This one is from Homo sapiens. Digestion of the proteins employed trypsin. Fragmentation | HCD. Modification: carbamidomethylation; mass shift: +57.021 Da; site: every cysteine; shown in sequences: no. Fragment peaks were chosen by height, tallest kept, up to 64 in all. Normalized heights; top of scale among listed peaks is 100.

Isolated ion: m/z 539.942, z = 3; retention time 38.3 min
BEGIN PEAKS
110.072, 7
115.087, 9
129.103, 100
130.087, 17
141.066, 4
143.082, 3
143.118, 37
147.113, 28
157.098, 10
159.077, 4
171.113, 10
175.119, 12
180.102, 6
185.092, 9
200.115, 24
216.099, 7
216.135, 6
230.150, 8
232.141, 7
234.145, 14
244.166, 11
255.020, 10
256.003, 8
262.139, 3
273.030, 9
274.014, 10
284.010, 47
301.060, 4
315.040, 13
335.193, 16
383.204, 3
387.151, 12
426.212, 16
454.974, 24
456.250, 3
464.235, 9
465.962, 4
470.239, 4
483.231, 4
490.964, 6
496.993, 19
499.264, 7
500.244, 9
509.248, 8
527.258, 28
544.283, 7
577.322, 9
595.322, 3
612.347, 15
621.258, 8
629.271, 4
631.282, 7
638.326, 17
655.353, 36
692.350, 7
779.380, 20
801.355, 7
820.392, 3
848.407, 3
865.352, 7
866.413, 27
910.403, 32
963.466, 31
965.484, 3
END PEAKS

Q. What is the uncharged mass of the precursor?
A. 1616.804 Da, where the mass equals 3 times (m/z − 1.00728).

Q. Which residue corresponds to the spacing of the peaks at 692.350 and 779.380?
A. Measured gap 87.030 versus residue mass 87.032: a match to serine (S).

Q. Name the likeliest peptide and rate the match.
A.
- [Carbamyl]-RPETKPSSDLETSK [very high]

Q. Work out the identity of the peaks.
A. 129.103 -> y1-H2O | 130.087 -> y1-NH3 | 147.113 -> y1 | 200.115 -> b1 | 216.135 -> y2-H2O | 234.145 -> y2 | 335.193 -> y3 | 387.151 -> PSSD internal | 426.212 -> b3 | 456.250 -> PETK internal | 464.235 -> y4 | 499.264 -> a4 | 509.248 -> b4-H2O | 527.258 -> b4 | 577.322 -> y5 | 638.326 -> b5-NH3 | 655.353 -> b5 | 692.350 -> y6 | 779.380 -> y7 | 848.407 -> y8-H2O | 866.413 -> y8 | 963.466 -> y9

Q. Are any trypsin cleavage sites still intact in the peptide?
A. The peptide contains none.

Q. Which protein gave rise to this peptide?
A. Protein FAM114A2 (FAM114A2, Q9NRY5), residues 52 to 65.

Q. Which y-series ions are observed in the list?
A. y1, y2, y3, y4, y5, y6, y7, y8 and y9.